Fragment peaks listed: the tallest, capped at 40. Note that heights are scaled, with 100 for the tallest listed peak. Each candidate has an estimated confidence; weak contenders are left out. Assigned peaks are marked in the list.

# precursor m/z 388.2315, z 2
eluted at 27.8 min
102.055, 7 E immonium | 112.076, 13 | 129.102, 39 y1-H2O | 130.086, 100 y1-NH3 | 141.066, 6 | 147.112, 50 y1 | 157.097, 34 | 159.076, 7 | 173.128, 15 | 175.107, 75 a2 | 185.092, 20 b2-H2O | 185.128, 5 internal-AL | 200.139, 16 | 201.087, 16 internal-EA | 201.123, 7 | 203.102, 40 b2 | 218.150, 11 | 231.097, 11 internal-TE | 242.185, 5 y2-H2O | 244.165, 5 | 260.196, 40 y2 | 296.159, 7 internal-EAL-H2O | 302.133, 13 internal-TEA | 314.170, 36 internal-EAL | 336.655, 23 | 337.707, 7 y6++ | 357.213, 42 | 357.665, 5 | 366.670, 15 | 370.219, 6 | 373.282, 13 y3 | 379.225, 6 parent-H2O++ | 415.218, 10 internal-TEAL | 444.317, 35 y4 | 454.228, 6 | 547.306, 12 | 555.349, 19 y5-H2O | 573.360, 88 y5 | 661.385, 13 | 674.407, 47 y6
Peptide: TTEALLK 0.99
Modifications: none | Elemental formula: C34H62N8O12 | Calculated monoisotopic mass: 774.4487 Da | Mass error: -0.4 ppm | Intensity explained: 74% | Bonds covered: 6 of 6 | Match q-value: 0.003 | Measured neutral mass: 774.448 Da

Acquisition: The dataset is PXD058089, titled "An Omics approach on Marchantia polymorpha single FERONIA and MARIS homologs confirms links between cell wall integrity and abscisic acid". Sample organism: Marchantia polymorpha. Sample details: run type: fraction series; material: thallus with rhizoids; pooled conditions: Tak-1, Tak-2, Mpfer-1, Mpmri-1; extract: strong cation exchange fractionation; fraction: SCX fraction 5. Digested with trypsin. Setup: Q Exactive Plus, HCD.